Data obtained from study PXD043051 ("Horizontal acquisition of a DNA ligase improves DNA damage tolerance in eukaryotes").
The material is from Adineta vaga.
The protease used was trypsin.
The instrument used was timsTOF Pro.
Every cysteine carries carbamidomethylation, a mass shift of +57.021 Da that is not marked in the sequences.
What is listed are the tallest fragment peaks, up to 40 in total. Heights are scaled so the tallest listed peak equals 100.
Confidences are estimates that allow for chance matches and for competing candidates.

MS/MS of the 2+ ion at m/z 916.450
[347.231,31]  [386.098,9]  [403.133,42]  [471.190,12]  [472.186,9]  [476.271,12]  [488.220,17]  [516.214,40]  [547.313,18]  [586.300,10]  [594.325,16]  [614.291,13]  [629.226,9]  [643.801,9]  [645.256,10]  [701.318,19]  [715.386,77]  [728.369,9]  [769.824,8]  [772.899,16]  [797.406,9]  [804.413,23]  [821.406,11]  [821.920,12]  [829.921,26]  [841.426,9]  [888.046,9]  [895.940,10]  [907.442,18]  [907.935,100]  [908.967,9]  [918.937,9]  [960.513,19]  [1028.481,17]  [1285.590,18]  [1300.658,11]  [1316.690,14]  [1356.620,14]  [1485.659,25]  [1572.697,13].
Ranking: {"[Acetyl]-MNDIENLRQEAESLK": "confident, 99%"}
Molecular formula: C75H126N22O29S
Share of listed intensity explained: 77%
Cleavages seen: 11 of 14
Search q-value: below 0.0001
Residues the ladder does not order: N6-L7, Q9-E10, L14-K15
Peak labels: 907.935 = prec-NH3²⁺ | 715.386 = y12²⁺ | 403.133 = b3 | 516.214 = b4 | 347.231 = y3 | 829.921 = y14²⁺ | 1485.659 = b12 | 804.413 = y7 | 960.513 = y8 | 907.442 = prec-H2O²⁺ | 547.313 = y5 | 1285.590 = b10 | 488.220 = a4 | 1028.481 = b8 | 594.325 = y10²⁺ | 772.899 = y13²⁺ | 1316.690 = y11 | 1356.620 = b11 | 1572.697 = b13 | 476.271 = y4 | 821.406 = y14-NH3²⁺ | 645.256 = b5 | 386.098 = b3-NH3